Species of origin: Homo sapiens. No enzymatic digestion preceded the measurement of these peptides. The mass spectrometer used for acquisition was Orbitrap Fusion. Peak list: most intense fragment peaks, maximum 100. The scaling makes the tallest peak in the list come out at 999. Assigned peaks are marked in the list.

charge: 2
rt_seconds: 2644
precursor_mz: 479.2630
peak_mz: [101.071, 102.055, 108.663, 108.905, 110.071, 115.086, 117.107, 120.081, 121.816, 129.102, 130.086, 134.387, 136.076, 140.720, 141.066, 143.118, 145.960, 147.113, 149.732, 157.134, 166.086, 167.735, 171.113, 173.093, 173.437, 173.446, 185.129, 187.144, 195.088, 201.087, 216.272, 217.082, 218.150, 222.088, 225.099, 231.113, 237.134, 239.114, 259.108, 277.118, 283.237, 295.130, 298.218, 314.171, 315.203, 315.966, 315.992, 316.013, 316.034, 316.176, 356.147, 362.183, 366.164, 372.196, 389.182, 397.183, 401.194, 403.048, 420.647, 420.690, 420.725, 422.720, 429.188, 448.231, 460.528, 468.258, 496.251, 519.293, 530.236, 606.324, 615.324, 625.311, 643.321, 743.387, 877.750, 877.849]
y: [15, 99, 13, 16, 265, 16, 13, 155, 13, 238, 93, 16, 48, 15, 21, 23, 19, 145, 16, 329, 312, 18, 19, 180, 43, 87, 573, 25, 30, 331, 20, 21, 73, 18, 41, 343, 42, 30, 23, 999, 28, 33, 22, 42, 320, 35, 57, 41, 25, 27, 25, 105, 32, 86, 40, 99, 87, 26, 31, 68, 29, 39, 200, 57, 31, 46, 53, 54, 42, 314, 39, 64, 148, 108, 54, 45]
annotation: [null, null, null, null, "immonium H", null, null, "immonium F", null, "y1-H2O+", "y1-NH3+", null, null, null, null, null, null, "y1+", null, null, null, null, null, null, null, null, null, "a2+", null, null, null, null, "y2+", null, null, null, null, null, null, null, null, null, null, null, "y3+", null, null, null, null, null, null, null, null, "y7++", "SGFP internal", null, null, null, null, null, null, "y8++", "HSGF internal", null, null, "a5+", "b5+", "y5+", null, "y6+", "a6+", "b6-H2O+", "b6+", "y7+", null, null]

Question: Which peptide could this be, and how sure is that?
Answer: LTHSGFPAK (confidence 0.99)

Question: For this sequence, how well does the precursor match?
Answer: The computed m/z is 479.2613; the error is therefore +3.6 ppm.

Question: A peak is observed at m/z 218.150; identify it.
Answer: The ion y2+ gives the peak at m/z 218.150; it corresponds to the last 2 residues (AK), charge 1+.